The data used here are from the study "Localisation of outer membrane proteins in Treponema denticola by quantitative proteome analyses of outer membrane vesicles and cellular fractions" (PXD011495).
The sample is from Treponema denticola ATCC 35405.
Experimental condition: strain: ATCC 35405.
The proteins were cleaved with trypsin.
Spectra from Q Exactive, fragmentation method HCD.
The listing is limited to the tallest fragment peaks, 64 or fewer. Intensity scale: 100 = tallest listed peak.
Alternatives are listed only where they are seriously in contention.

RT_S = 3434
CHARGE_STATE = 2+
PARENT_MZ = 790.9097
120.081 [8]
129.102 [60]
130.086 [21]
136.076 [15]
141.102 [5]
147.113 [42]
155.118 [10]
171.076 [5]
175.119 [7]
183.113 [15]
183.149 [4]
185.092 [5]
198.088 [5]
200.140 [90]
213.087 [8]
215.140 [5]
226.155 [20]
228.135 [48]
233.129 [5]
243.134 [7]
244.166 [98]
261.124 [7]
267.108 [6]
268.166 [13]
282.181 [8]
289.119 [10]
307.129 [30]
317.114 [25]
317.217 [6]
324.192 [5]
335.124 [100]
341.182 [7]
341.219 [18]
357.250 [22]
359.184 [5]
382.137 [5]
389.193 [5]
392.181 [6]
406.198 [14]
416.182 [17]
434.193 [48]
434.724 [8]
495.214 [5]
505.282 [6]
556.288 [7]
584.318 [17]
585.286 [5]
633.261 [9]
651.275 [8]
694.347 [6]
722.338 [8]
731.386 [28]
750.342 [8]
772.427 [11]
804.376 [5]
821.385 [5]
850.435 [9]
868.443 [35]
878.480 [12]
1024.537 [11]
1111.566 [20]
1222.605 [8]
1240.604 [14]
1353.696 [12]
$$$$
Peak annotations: 147.113: y1 +K | 584.318: y5 | 731.386: y6 +F | 868.443: y7 +H | 434.724: y7 2+ | 1024.537: y9 +GV | 1111.566: y10 +S | 556.288: y10 2+ | 1240.604: y11 +E | 1353.696: y12 +L | 228.135: b2 +NL | 341.219: b3 +L | 850.435: b8 | 129.102: y1-H2O | 130.086: y1-NH3 | 1222.605: y11-H2O | 324.192: b3-NH3 | 200.140: a2 | 495.214: internal HFGH(ox) | 120.081: F immonium
Hits:
1. NLLESGVHFGH(ox)QVK: very low, 35%
2. something else: moderate, 65%
Precursor neutral mass: 1579.805 Da